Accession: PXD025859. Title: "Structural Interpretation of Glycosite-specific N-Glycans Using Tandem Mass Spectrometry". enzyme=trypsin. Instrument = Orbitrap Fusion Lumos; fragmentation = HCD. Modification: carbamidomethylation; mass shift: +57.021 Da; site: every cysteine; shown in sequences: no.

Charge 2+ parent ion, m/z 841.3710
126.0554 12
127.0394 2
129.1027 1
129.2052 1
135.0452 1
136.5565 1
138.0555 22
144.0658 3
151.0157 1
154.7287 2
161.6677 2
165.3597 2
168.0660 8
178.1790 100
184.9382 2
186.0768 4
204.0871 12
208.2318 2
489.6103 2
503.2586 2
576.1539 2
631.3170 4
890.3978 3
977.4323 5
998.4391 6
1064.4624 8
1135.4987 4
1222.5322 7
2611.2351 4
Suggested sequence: VSDSASASSGSDQGPSSR - 0.90
PTMs: none | Elemental formula: C63H104N22O32 | Calculated monoisotopic mass: 1680.7187 Da | Cleavages seen: 7 of 17 | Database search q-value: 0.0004 | Protein's organism: Mus musculus | Stretches of unproven order: V1-A5, G10-D12, G14-R18
Peaks accounted for:
- y11, 1064.4624
- y13, 1222.5322
- y10, 977.4323
- y12, 1135.4987
- y6, 631.3170
- y9, 890.3978
- y5, 503.2586